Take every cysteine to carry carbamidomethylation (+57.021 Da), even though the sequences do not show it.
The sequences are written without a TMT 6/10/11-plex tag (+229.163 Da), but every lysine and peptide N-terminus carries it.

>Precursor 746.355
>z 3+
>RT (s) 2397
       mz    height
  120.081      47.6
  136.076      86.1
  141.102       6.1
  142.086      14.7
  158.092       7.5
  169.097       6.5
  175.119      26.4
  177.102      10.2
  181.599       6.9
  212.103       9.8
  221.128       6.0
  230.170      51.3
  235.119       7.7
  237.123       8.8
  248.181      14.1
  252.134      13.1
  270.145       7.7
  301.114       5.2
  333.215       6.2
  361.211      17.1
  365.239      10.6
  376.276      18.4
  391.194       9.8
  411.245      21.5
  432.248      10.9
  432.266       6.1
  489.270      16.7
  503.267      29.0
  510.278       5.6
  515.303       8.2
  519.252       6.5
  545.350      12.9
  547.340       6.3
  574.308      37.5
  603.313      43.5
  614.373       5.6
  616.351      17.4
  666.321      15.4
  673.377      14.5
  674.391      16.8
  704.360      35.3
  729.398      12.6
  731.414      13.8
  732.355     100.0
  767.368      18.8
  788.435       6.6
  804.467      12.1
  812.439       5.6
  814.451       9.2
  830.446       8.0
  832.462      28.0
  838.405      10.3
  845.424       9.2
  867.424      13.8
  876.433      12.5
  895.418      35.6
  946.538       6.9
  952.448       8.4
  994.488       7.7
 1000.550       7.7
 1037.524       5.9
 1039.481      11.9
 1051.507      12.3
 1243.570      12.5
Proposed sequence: MAGNEYVGFSNATFQSER (almost certain)
PTMs: only the fixed ones
Monoisotopic mass: 2236.0422 Da
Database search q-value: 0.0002
From protein: Glutaminase kidney isoform, mitochondrial (Gls, P13264)
Taxon: Rattus norvegicus
Neutral mass: 2236.043 Da
Ion assignments: y1 at 175.119 | y3 at 391.194 | y4 at 519.252 | y5 at 666.321 | y6 at 767.368 | y7 at 838.405 | y8 at 952.448 | y9 at 1039.481 | y11 at 1243.570 | b1 at 361.211 | b2 at 432.248 | b3 at 489.270 | b4 at 603.313 | b5 at 732.355 | b6 at 895.418 | b7 at 994.488 | b8 at 1051.507 | y1-NH3 at 158.092 | a1 at 333.215 | a5 at 704.360 | a6 at 867.424 | int(GNE) at 301.114 | imm(F) at 120.081 | imm(Y) at 136.076 | whole tag at 230.170

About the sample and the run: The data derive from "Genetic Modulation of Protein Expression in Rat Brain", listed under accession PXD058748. Sampled organism(s): Rattus norvegicus. Whole brain lysed in urea, Lys-C and trypsin digestion, 11-plex or 16-plex TMT labelling, offline basic reversed-phase fractionation, acidic LC-MS/MS on Orbitrap Fusion. The sample: material: whole brain. Proteolytic enzyme: trypsin. Fragment spectra were generated by HCD and measured on Orbitrap Fusion.